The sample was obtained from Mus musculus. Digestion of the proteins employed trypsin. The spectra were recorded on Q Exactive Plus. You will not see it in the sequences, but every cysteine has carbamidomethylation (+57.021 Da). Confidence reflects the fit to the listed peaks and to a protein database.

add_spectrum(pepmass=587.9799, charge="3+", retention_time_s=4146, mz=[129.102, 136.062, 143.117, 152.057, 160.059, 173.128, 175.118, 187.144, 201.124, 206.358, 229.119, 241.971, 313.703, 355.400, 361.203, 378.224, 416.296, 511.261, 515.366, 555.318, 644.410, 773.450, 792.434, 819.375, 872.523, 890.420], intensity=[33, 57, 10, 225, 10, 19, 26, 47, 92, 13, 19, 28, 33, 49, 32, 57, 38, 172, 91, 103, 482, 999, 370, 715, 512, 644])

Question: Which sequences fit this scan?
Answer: {"DRLS[Phospho]GPLAVEEVLKR": "almost certain, 99%"}

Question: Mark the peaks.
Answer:
773.450,y6
819.375,b7
890.420,b8
872.523,y7
644.410,y5
792.434,b8-H3PO4
511.261,b5-H3PO4
555.318,precursor-H3PO4+++
201.124,internal-VE-CO
515.366,y4
378.224,y6-H2O++
416.296,y3
313.703,y5-H2O++
361.203,b7-H3PO4++
175.118,y1
229.119,internal-VE